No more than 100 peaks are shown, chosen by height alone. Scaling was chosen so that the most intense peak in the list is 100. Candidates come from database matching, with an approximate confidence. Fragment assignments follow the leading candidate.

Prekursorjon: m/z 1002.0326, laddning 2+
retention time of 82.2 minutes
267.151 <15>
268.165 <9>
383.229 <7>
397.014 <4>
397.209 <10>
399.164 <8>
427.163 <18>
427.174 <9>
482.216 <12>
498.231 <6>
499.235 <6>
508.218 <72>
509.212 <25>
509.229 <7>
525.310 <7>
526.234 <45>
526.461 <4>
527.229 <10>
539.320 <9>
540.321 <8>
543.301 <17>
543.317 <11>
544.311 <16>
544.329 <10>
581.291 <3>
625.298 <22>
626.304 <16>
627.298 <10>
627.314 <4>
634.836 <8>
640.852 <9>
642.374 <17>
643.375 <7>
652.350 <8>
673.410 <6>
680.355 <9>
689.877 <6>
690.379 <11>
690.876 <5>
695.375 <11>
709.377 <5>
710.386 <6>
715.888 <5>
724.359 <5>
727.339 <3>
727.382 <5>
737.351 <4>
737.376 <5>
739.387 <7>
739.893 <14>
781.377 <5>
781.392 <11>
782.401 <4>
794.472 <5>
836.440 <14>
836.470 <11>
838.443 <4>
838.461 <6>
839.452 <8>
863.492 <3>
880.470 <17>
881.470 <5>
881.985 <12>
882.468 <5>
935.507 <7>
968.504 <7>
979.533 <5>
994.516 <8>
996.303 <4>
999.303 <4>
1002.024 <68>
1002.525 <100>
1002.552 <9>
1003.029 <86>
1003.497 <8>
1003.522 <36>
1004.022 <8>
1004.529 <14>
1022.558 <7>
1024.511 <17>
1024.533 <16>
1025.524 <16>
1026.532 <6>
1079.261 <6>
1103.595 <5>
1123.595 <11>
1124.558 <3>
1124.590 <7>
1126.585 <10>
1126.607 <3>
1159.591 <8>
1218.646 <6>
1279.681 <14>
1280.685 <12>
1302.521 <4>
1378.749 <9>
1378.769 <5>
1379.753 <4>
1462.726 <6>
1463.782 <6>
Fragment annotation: 543.317 is y5; 642.374 is y6 +V; 836.470 is y8 +GH; 1024.533 is y10 +GM; 1123.595 is y11 +V; 1279.681 is y13 +GV; 1378.749 is y14 +V; 689.877 is y14²⁺; 427.163 is b4; 526.234 is b5 +V; 625.298 is b6 +V; 724.359 is b7 +V; 781.392 is b8 +G; 880.470 is b9 +V; 979.533 is b10 +V; 525.310 is y5-H2O; 508.218 is b5-H2O; 1002.024 is p²⁺; 268.165 is int(PGI); 383.229 is int(VPSV); 397.209 is int(PGIE); 539.320 is int(PSVVVG); 626.304 is b6+i; 643.375 is y6+i; 782.401 is b8+i; 881.470 is b9+i; 882.468 is b9+2i; 1002.525 is p²⁺+i; 1003.029 is p²⁺+2i; 1003.522 is p²⁺+3i; 1124.590 is y11+i; 1280.685 is y13+i; 1379.753 is y14+i
Sequence: C[+39.9949]VPSVVVGVVGMGHVPGIEK, probability 70%
Observed mass: 2002.051 Da

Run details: Source organism: Homo sapiens. Sample conditions: material: esophagogastric junction tissue. Digestion enzyme: trypsin. Measurements were performed with autoflex as the instrument.